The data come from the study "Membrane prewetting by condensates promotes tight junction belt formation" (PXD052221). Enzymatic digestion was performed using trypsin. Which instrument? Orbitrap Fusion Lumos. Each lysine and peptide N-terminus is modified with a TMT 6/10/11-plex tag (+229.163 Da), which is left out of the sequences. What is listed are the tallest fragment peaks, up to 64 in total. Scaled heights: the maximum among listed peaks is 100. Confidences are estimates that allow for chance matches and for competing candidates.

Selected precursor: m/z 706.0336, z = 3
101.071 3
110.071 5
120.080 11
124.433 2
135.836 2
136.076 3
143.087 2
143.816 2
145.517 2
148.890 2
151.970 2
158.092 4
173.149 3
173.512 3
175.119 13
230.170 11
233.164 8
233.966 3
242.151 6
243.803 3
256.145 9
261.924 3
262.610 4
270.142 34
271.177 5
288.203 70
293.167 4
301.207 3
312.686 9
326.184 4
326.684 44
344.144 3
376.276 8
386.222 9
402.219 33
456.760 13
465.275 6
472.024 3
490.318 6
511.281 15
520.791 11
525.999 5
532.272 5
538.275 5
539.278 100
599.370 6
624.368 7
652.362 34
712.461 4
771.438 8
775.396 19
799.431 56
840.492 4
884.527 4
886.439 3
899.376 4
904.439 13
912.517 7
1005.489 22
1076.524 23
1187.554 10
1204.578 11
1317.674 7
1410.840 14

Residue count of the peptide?
A total of 17 residues.

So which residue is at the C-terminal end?
It is arginine (R).

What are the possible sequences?
GDHIFLQATEGSVEDIR
Probability correct: 0.99

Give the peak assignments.
- Q immonium, 101.071
- H immonium, 110.071
- F immonium, 120.080
- y(1)-NH3, 158.092
- y(1), 175.119
- tag ion, 230.170
- internal LQ, 242.151
- b(3)++, 270.142
- y(2)-NH3, 271.177
- y(2), 288.203
- b(4)++, 326.684
- internal VED, 344.144
- b(2), 402.219
- b(6)++, 456.760
- a(3), 511.281
- b(7)++, 520.791
- y(4), 532.272
- b(3), 539.278
- a(4), 624.368
- b(4), 652.362
- a(5), 771.438
- y(7), 775.396
- b(5), 799.431
- y(8), 904.439
- b(6), 912.517
- y(9), 1005.489
- y(10), 1076.524
- y(11)-NH3, 1187.554
- y(11), 1204.578
- y(12), 1317.674